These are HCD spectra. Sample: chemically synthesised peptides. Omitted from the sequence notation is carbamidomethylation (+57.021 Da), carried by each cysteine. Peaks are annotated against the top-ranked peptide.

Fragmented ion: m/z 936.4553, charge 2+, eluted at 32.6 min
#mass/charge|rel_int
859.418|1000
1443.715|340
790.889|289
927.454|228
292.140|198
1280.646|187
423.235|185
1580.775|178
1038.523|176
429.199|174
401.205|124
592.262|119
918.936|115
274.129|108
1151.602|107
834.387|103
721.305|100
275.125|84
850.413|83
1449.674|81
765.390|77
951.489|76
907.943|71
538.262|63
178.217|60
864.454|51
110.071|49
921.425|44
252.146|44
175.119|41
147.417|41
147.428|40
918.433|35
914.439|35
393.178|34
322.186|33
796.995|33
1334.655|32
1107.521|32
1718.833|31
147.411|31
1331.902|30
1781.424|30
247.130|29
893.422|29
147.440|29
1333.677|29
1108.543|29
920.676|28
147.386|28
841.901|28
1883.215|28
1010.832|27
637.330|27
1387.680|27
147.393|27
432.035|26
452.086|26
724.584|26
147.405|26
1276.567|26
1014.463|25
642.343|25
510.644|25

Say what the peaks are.
Imm-H 110.07, y1 175.12, HH-CO internal 247.13, b3-H2O 274.13, HH internal 275.13, b3 292.14, y2 322.19, a4 401.21, y3 423.24, b4 429.20, y4 538.26, b5 592.26, y5 637.33, b6 721.31, y6 765.39, y13^2 790.89, b7 834.39, y14-H2O^2 850.41, y14^2 859.42, y7 864.45, a8 893.42, y15^2 907.94, b8 921.43, prec-H2O^2 927.45, y8 951.49, y9 1038.52, b10 1107.52, y10 1151.60, y11 1280.65, b12 1334.66, y12 1443.72, b13 1449.67, y13 1580.78

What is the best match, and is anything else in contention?
1. GPHHYELSSVQVDTFR (99%)